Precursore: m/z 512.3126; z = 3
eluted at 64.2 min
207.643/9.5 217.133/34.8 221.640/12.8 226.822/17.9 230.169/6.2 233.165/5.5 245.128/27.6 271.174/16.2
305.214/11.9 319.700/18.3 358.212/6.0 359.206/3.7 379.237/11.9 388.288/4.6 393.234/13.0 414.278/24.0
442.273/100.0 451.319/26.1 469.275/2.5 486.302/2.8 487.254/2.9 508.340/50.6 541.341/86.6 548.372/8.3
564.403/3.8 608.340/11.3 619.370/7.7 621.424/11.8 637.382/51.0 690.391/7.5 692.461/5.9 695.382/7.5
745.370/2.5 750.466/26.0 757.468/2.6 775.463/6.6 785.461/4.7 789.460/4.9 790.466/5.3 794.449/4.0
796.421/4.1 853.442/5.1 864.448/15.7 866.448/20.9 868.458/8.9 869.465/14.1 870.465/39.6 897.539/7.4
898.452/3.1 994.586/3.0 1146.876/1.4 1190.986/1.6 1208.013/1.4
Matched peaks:
  451.319 y1
  508.340 y2
  637.382 y3
  750.466 y4
  897.539 y5
  994.586 y6
  442.273 b1
  221.640 b1++
  541.341 b2
  271.174 b2++
  319.700 b3++
  785.461 b4
  393.234 b4++
  619.370 y3-H2O
  414.278 a1
  757.468 a4
  217.133 internal-PF-CO
  245.128 internal-PF
  358.212 internal-PFL
  487.254 internal-PFLE
  305.214 cleaved tag
Peptide call: (+304.21)-HVPFLEGK(+304.21)
Probability correct: 0.99
Monoisotopic mass: 1533.9164 Da
Mass error: -0.3 ppm
Bonds covered: 7 of 7
Organism: Bdellovibrio bacteriovorus
Observed mass: 1533.916 Da
Apparently also in the isolation window: (+304.21)-MTAHVGFPTLR/3 at m/z 511.96, with y4 486.302, b3 608.340, y6 690.391, y7 789.460

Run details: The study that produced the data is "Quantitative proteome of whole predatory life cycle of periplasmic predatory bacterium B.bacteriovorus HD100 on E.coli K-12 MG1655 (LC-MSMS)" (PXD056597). The sample was sourced from Bdellovibrio bacteriovorus HD100. Proteins were subjected to digestion with trypsin. Source instrument: Orbitrap Fusion Lumos.